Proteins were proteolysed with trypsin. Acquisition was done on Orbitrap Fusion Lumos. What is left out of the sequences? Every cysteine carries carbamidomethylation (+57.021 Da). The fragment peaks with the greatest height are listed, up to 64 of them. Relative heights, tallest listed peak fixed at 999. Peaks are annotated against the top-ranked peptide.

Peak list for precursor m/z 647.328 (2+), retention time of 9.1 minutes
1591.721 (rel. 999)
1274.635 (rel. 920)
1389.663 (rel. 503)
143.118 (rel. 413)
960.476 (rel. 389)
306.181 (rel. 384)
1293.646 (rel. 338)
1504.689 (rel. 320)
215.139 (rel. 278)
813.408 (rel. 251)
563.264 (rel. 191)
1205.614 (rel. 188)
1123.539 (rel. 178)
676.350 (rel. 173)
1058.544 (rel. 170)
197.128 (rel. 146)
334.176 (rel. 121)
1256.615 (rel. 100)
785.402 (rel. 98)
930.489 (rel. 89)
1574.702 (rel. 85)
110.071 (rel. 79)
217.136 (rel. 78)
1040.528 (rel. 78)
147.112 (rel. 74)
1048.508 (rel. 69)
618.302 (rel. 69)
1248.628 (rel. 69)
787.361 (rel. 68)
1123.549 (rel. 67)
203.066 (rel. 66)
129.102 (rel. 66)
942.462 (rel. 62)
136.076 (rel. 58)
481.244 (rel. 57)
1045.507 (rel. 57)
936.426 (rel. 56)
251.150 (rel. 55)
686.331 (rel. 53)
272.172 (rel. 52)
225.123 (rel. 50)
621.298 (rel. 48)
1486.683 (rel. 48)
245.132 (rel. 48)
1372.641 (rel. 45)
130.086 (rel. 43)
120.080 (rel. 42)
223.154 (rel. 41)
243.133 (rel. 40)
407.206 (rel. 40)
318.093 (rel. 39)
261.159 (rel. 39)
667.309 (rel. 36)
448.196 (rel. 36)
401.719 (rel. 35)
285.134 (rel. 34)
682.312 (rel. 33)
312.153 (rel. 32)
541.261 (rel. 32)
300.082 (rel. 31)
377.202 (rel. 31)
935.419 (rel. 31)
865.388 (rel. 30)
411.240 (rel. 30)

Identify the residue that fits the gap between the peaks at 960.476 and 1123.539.
Difference 163.063, in line with tyrosine (Y) (residue mass 163.063).

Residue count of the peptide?
It has 11 residues.

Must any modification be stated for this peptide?
Modifications to report: none.

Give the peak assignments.
147.112 is y1+ +K | 377.202 is y3+ +TE | 563.264 is y5+ +GE | 676.350 is y6+ +I | 813.408 is y7+ +H | 407.206 is y7++ | 960.476 is y8+ +F | 1123.539 is y9+ +Y | 334.176 is b3+ +GLY | 481.244 is b4+ +F | 618.302 is b5+ +H | 129.102 is y1-H2O+ | 130.086 is y1-NH3+ | 942.462 is y8-H2O+ | 143.118 is a2+ | 306.181 is a3+ | 1293.646 is precursor+ | 448.196 is int(YFH) | 110.071 is immonium H | 120.080 is immonium F | 136.076 is immonium Y

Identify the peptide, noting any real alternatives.
  GLYFHIGETEK: 0.99

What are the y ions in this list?
y1, y3, y5, y6, y7, y8 and y9.